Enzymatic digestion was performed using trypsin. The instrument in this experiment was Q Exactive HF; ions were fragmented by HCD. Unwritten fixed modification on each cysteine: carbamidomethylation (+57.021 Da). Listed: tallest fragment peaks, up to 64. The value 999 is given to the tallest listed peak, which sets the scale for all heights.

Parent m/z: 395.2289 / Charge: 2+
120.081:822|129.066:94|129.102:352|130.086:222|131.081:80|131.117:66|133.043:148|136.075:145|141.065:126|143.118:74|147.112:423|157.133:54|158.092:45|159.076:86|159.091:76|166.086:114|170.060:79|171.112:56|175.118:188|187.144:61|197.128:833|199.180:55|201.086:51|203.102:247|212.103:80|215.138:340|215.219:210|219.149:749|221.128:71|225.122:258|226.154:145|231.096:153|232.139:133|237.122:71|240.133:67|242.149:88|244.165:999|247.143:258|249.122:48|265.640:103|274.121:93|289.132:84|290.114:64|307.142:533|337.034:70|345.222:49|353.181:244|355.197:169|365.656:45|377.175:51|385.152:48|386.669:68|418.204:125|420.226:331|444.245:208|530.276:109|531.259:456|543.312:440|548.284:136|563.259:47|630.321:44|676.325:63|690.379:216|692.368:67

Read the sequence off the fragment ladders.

Precursor neutral mass is 788.443 Da (m/z 395.2289, charge state 2+).

Take water plus a proton (19.018) as the start and read the y series from the C-terminus:
y1 147.112: +128.094 = K
y2 244.165: +97.053 = P
y4 444.245: +200.080 = a gap consistent with A + E
y5 543.312: +99.067 = V
y6 690.379: +147.067 = F
From the last y ion up to MH+: 99.07 = V

What the steps support is VFV<200.080>PK; they leave the rest open.

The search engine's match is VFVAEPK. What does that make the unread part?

200.080 = AE (calculated 200.080)
Calculated mass 788.443 Da; observed 788.443 Da.

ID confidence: 0.98
Assigned peaks: 147.112 is y1; 244.165 is y2; 444.245 is y4; 543.312 is y5; 690.379 is y6; 247.143 is b2; 129.102 is y1-H2O; 130.086 is y1-NH3; 226.154 is y2-H2O; 355.197 is y3-H2O; 219.149 is a2; 120.081 is immonium F